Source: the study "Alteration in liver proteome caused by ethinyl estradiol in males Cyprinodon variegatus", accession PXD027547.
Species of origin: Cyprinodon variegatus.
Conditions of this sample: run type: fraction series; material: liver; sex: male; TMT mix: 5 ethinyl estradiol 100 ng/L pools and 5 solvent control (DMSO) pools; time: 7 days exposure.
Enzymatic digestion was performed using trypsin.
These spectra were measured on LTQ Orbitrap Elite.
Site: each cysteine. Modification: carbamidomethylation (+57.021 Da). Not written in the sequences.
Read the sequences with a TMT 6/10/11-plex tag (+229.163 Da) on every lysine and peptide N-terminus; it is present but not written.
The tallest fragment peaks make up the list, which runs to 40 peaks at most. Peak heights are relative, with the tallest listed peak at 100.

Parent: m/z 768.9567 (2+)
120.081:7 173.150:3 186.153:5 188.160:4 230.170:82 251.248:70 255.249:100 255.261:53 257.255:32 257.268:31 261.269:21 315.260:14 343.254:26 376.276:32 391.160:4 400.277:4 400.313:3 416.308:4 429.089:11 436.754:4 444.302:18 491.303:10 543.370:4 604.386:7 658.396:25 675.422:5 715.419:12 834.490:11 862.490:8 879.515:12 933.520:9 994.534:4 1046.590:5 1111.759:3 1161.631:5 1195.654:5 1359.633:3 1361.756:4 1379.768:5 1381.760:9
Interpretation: LTVDGFAIDK, probability 99%
Monoisotopic mass: 1535.8965 Da | Share of listed intensity explained: 44% | Taxon: Cyprinodon variegatus | Neutral mass: 1535.899 Da | Stretches of unproven order: none
Fragment ions: 120.08 (imm F); 230.17 (whole tag); 315.26 (a1); 343.25 (b1); 376.28 (y1); 391.16 (internal DGFA); 416.31 (a2); 444.30 (b2); 491.30 (y2); 543.37 (b3); 604.39 (y3); 658.40 (b4); 675.42 (y4); 715.42 (b5); 834.49 (a6); 862.49 (b6); 879.52 (y6); 933.52 (b7); 994.53 (y7); 1161.63 (b9)